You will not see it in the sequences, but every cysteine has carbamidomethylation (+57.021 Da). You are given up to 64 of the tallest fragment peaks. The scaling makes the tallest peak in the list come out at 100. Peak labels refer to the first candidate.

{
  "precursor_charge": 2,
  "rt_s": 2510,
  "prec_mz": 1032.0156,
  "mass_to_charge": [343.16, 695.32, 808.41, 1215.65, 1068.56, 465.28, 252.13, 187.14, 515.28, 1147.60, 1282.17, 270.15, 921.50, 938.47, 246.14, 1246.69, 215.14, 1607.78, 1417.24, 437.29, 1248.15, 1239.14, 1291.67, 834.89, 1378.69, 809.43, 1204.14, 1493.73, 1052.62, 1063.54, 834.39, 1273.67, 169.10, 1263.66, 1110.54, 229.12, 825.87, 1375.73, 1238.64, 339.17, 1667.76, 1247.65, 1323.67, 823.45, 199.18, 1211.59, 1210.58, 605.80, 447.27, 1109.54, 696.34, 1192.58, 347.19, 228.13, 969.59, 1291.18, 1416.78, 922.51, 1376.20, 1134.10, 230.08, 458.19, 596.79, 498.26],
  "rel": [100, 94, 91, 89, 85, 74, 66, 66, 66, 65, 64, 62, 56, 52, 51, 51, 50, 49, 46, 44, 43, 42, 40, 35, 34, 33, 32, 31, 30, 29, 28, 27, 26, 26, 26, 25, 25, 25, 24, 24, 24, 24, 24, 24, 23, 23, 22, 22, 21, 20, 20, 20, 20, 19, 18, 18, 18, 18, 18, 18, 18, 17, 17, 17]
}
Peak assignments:
ion	m/z
b2	228.13
b3	343.16
internal-DLND	458.19
y7	695.32
y8	808.41
y9	921.50
y10	1068.56
y11	1215.65
y12	1378.69
y13	1493.73
y14	1607.78
Best hit: LNDLNDYFFILGSTSTSR, probability 0.99
Elemental formula: C92H139N23O31
Theoretical neutral mass: 2062.0007 Da
Mass error: +7.7 ppm
Matched intensity: 28%
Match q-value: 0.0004
Neutral mass: 2062.017 Da
Stretches of unproven order: L1-N2, G12-R18

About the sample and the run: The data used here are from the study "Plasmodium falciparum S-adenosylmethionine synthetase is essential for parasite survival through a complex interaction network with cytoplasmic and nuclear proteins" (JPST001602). Experimental condition: organism: Plasmodium falciparum; strain: NF54; extract: streptavidin pull-down of biotinylated proteins; method: nanoLC-MS/MS Orbitrap Exploris 480 DDA positive mode. The digest was prepared with trypsin. Dissociation method: HCD.